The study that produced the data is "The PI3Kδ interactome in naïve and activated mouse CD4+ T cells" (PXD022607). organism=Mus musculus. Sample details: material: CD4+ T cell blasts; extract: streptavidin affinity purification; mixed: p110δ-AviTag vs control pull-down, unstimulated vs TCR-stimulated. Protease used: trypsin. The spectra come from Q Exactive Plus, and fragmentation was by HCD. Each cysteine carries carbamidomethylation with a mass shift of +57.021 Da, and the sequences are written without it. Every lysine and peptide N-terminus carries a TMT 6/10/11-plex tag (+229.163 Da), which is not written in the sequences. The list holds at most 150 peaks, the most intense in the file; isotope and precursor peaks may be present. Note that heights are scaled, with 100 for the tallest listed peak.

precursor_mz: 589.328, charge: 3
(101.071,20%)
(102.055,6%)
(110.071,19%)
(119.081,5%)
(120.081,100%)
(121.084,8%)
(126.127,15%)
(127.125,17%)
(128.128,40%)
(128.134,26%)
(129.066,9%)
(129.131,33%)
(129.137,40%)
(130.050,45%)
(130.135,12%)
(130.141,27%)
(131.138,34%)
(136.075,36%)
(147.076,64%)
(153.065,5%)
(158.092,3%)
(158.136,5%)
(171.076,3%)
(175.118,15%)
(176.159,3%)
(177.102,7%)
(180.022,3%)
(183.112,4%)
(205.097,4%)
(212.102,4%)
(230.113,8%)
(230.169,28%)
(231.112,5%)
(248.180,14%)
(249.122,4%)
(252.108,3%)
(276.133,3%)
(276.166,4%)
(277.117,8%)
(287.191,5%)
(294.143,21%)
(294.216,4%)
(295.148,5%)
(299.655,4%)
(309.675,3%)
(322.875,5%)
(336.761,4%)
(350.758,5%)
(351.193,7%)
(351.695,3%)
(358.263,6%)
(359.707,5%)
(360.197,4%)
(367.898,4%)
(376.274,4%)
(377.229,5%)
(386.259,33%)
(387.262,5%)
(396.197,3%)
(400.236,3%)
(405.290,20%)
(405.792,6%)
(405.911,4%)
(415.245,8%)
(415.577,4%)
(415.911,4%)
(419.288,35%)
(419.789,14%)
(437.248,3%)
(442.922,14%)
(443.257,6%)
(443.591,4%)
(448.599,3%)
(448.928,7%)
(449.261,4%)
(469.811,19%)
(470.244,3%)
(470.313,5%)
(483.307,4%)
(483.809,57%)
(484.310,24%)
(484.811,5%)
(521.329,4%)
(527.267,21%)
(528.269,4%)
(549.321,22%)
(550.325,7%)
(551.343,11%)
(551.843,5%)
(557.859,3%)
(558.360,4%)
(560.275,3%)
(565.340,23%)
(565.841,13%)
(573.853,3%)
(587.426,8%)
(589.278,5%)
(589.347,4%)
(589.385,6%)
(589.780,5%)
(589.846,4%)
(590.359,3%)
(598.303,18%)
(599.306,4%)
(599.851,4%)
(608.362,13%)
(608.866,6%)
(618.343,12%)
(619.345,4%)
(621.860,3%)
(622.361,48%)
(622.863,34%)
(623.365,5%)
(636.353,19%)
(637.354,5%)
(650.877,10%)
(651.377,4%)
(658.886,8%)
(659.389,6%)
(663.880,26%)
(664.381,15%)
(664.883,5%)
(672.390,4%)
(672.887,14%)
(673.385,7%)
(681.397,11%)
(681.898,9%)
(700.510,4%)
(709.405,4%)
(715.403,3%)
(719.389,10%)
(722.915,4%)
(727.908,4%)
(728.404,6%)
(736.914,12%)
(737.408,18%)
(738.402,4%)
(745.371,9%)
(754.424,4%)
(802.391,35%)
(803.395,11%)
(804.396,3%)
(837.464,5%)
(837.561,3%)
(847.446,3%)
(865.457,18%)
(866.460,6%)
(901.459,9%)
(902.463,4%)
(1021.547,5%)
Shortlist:
  KLHEYNTQFQ: 99%
Modifications: only the fixed ones | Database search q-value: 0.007 | Taxon: Mus musculus | Peptide ends: one end was not made by the enzyme
Peak annotations: 147.08 y1; 294.14 y2; 587.43 b1; 294.22 b1^2+; 700.51 b2; 350.76 b2^2+; 837.56 b3; 419.29 b3^2+; 483.81 b4^2+; 565.34 b5^2+; 622.36 b6^2+; 672.89 b7^2+; 736.91 b8^2+; 129.07 y1-H2O; 276.13 y2-H2O; 277.12 y2-NH3; 663.88 b7-H2O^2+; 727.91 b8-H2O^2+; 728.40 b8-NH3^2+; 212.10 internal TQ-H2O; 230.11 internal TQ; 101.07 imm(Q); 102.06 imm(E); 110.07 imm(H); 120.08 imm(F); 136.08 imm(Y); 230.17 intact tag; 126.13 reporter; 127.13 reporter; 128.13 reporter; 128.13 reporter; 129.13 reporter; 129.14 reporter; 130.14 reporter; 130.14 reporter; 131.14 reporter; 121.08 imm(F) isotope; 295.15 y2 isotope; 419.79 b3^2+ isotope; 484.31 b4^2+ isotope; 484.81 b4^2+ 2nd isotope; 565.84 b5^2+ isotope; 622.86 b6^2+ isotope; 623.37 b6^2+ 2nd isotope; 664.38 b7-H2O^2+ isotope; 664.88 b7-H2O^2+ 2nd isotope; 673.39 b7^2+ isotope